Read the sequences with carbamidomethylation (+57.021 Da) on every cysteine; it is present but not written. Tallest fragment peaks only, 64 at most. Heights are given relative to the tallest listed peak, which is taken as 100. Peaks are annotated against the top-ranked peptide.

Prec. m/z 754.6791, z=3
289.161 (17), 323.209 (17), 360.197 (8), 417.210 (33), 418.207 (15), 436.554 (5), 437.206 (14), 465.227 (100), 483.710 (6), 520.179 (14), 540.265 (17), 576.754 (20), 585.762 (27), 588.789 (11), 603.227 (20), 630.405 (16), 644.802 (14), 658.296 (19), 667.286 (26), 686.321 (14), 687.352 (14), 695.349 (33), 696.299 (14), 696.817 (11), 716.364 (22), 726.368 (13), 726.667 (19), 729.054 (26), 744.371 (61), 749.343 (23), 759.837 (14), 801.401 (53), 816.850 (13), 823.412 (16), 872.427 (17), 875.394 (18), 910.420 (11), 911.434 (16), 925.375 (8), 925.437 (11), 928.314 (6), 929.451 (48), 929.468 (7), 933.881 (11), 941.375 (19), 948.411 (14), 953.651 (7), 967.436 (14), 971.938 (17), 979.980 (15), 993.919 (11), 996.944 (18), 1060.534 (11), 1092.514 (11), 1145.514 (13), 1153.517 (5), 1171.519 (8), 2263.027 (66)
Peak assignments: [(289.161, "y2+"), (360.197, "y3+"), (465.227, "y11++"), (576.754, "b9-H2O++"), (585.762, "b9++"), (658.296, "b10-H2O++"), (667.286, "b10++"), (687.352, "y7+"), (744.371, "y8+"), (759.837, "b13++"), (801.401, "y9+"), (816.850, "b15++"), (872.427, "y10+"), (929.451, "y11+"), (971.938, "y19++"), (1092.514, "y12+")]
Proposed peptide: YRPEYISCTYGAGGGNVGANR, confident, 99%
Molecular formula: C96H144N30O32S; Precursor error: -5.7 ppm; Share of listed intensity explained: 41%; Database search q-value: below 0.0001; Observed mass: 2261.015 Da

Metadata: Protein digestion was performed with trypsin.